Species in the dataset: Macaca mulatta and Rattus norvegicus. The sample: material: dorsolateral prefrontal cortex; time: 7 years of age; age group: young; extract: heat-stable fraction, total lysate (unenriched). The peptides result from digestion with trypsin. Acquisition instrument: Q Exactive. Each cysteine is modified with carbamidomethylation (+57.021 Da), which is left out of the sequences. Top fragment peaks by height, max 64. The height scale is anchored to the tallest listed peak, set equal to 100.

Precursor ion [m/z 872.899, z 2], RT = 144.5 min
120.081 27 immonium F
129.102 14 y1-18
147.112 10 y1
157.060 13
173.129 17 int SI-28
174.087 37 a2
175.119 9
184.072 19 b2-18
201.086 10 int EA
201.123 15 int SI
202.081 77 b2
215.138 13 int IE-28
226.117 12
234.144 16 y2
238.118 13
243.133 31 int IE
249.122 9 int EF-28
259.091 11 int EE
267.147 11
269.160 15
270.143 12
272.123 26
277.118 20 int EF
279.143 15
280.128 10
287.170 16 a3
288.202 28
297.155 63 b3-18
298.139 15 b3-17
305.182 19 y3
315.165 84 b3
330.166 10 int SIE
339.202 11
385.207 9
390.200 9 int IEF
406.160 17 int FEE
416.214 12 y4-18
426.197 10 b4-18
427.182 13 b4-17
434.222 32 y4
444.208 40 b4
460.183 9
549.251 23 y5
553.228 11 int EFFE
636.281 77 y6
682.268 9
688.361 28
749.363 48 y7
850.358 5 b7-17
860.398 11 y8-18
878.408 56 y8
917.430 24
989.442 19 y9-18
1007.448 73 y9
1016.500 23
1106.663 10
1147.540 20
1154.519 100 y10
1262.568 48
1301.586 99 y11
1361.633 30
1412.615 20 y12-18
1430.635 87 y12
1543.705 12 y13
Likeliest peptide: NSIEFFEEISDEASK
Confidence: 99%
Mods: none
Chemical formula: C76H113N17O30
Intensity explained: 77%
Backbone bonds with an ion: 13 of 14
Precursor neutral mass: 1743.783 Da